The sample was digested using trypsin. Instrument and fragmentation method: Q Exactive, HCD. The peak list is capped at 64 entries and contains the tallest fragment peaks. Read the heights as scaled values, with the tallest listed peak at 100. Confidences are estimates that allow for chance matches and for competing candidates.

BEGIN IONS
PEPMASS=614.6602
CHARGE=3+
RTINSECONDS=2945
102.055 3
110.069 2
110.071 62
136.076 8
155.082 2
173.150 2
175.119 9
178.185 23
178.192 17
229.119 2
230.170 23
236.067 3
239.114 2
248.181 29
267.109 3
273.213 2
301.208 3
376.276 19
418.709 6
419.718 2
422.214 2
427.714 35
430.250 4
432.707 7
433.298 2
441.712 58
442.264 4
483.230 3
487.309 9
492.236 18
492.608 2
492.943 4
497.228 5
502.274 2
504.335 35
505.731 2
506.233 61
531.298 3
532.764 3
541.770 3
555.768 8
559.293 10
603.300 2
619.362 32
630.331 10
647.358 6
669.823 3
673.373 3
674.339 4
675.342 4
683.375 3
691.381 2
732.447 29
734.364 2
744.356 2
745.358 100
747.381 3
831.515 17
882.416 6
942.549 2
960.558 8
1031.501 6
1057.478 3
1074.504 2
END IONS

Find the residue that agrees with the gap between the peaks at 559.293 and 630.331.
Taking the difference yields 71.038, in agreement with alanine (A), residue mass 71.037.

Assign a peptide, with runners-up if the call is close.
[TMT6plex]-AEEADHEVLDQK[TMT6plex], 99%

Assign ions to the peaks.
102.06,Imm-E
110.07,Imm-H
229.12,int(EV)
230.17,whole tag
239.11,int(HE-28)
267.11,int(HE)
273.21,a1
301.21,b1
376.28,y1
430.25,b2
432.71,b6-18(2+)
441.71,b6(2+)
487.31,y2-17
497.23,b7-18(2+)
504.34,y2
506.23,b7(2+)
531.30,a3
555.77,b8(2+)
559.29,b3
603.30,b9-18(2+)
619.36,y3
630.33,b4
669.82,b10(2+)
732.45,y4
745.36,b5
831.52,y5
882.42,b6
942.55,y6-18
960.56,y6

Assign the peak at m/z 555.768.
m/z 555.768: b8(2+), the first 8 residues (AEEADHEV), charge 2+.

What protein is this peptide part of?
Golgin subfamily B member 1 (GOLGB1, Q14789), residues 585 to 596.